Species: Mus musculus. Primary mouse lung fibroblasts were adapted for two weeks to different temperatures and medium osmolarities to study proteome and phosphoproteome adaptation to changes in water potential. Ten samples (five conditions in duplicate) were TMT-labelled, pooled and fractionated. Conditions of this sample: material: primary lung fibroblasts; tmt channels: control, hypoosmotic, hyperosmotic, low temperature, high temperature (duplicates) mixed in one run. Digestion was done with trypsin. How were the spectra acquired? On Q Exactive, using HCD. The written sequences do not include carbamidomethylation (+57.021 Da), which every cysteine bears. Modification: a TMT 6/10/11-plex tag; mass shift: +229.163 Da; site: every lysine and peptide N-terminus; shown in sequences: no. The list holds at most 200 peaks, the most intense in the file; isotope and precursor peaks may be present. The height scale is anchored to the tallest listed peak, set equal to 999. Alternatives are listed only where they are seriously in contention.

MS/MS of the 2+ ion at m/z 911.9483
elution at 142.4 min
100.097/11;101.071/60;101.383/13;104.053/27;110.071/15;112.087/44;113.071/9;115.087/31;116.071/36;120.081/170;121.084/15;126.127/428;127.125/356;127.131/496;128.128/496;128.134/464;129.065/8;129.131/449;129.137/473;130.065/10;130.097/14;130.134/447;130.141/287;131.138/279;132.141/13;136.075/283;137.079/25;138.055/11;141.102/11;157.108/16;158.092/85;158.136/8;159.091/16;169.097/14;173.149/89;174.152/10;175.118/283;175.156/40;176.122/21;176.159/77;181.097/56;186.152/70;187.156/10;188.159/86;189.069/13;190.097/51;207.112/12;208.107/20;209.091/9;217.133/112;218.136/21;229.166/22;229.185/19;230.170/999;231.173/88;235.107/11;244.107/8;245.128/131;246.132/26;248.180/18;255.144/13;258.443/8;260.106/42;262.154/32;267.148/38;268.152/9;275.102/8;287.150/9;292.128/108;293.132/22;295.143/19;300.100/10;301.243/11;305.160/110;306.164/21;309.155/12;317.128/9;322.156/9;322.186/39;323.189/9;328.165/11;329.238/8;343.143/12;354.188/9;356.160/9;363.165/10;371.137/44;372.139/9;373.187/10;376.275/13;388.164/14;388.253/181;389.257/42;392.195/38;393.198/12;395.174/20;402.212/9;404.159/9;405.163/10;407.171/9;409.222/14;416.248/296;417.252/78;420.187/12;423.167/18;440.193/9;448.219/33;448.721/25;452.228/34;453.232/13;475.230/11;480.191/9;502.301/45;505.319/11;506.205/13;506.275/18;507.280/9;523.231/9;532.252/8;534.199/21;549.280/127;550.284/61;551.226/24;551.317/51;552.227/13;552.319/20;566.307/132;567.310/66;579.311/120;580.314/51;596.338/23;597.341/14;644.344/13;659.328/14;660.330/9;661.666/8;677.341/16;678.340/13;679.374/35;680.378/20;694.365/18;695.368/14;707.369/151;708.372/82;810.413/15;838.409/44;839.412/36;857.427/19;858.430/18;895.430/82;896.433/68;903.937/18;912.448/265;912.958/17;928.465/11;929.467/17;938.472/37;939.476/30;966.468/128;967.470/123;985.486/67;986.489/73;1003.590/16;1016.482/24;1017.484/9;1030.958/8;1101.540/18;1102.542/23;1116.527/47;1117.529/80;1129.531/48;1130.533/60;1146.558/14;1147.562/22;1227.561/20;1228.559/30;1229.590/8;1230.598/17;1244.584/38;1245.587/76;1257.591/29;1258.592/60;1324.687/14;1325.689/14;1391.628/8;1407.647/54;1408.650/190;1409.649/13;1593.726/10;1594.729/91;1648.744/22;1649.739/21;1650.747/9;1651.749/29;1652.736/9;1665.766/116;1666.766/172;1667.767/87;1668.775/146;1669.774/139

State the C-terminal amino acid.
Arginine, i.e. R.

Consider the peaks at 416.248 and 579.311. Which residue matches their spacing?
Delta = 163.063; match: tyrosine (Y) (residue mass 163.063).

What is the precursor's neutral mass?
Neutral mass: 1821.882 Da; formula: (m/z − 1.00728) × 2.

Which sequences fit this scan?
- WYQMGAYQPFFR | 99%

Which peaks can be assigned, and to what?
  101.07 immonium Q
  104.05 immonium M
  112.09 immonium R-NH3
  120.08 immonium F
  121.08 immonium F iso1
  126.13 tag reporter
  127.13 tag reporter
  127.13 tag reporter
  128.13 tag reporter
  128.13 tag reporter
  129.07 internal GA
  129.13 tag reporter
  129.14 tag reporter
  130.13 tag reporter
  130.14 tag reporter
  131.14 tag reporter
  132.14 tag reporter iso1
  136.08 immonium Y
  137.08 immonium Y iso1
  157.11 y1-H2O
  158.09 y1-NH3
  159.09 immonium W
  175.12 y1
  176.12 y1 iso1
  189.07 internal MG
  207.11 internal AY-CO
  217.13 internal PF-CO
  218.14 internal PF-CO iso1
  230.17 whole tag
  231.17 whole tag iso1
  235.11 internal AY
  245.13 internal PF
  246.13 internal PF iso1
  260.11 internal QM
  267.15 internal FF-CO
  268.15 internal FF-CO iso1
  292.13 internal YQ
  293.13 internal YQ iso1
  295.14 internal FF
  305.16 y2-NH3
  306.16 y2-NH3 iso1
  317.13 internal QMG
  322.19 y2
  323.19 y2 iso1
  363.17 internal AYQ
  373.19 internal QPF
  388.16 internal QMGA
  388.25 a1
  389.26 a1 iso1
  392.20 internal PFF
  393.20 internal PFF iso1
  416.25 b1
  417.25 b1 iso1
  420.19 internal GAYQ
  423.17 internal YQM
  452.23 y3-NH3
  453.23 y3-NH3 iso1
  480.19 internal YQMG
  549.28 y4-NH3
  550.28 y4-NH3 iso1
  551.32 a2
  552.32 a2 iso1
  566.31 y4
  567.31 y4 iso1
  579.31 b2
  580.31 b2 iso1
  677.34 y5-NH3
  678.34 y5-NH3 iso1
  679.37 a3
  680.38 a3 iso1
  694.37 y5
  695.37 y5 iso1
  707.37 b3
  708.37 b3 iso1
  810.41 a4
  838.41 b4
  839.41 b4 iso1
  857.43 y6
  858.43 y6 iso1
  895.43 b5
  896.43 b5 iso1
  928.47 y7
  938.47 a6
  939.48 a6 iso1
  966.47 b6
  967.47 b6 iso1
  985.49 y8
  986.49 y8 iso1
  1101.54 a7
  1102.54 a7 iso1
  1116.53 y9
  1129.53 b7
  1130.53 b7 iso1
  1227.56 y10-NH3
  1228.56 y10-NH3 iso1
  1229.59 a8
  1244.58 y10
  1257.59 b8
  1407.65 y11